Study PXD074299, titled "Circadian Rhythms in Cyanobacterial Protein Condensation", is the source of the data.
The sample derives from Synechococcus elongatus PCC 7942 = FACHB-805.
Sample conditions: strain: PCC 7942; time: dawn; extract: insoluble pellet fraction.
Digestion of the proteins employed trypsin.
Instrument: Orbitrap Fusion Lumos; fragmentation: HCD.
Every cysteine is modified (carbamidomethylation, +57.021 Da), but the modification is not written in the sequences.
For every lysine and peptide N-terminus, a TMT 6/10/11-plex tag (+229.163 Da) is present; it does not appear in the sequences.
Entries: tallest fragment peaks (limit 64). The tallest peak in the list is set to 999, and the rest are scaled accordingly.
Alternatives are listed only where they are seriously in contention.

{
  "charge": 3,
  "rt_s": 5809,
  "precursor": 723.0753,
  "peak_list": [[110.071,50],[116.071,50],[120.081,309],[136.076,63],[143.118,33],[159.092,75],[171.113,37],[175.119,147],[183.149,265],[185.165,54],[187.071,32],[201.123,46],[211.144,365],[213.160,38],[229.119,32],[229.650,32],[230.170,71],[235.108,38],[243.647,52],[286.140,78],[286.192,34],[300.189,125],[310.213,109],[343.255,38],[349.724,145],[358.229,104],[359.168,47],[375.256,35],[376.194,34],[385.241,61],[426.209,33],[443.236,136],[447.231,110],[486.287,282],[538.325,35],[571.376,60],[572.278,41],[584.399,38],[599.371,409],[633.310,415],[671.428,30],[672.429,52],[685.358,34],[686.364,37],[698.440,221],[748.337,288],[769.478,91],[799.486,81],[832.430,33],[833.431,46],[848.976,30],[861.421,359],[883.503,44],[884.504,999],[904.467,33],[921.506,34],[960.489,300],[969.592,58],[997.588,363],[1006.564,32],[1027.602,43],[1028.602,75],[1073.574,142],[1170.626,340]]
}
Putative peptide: QQLVADLPLVIDWANSR
Probability correct: 99%
Elemental formula: C95[13C]4H160N25[15N]O28 | Error: +1.9 ppm | Bond coverage: 15 of 16 | Source protein: DNA polymerase III, alpha subunit / Intein (Synpcc7942_0570, Q31QR7) | Order not fixed by the main ion series: N15-S16
Annotated peaks:
175.119: y1+
376.194: y3+
447.231: y4+
633.310: y5+
748.337: y6+
861.421: y7+
960.489: y8+
1073.574: y9+
1170.626: y10+
358.229: b1+
486.287: b2+
599.371: b3+
698.440: b4+
769.478: b5+
884.504: b6+
997.588: b7+
359.168: y3-NH3+
571.376: a3+
969.592: a7+
143.118: VA-CO internal
171.113: VA internal
183.149: LP-CO internal
185.165: LV-CO internal
187.071: AD internal
201.123: DL-CO internal
211.144: LP internal
213.160: LV internal
229.119: DL internal
286.140: VAD internal
310.213: PLV internal
538.325: PLVID internal
159.092: imm. W
230.170: tag ion
Likely interfering peptide: LLQSAGLDFSAFLEPGNR [z=3] - y4+ 443.236, y5+ 572.278, b3+ 584.399, b4+ 671.428, y6+ 685.358, b6+ 799.486, y7+ 832.430, b8+ 1027.602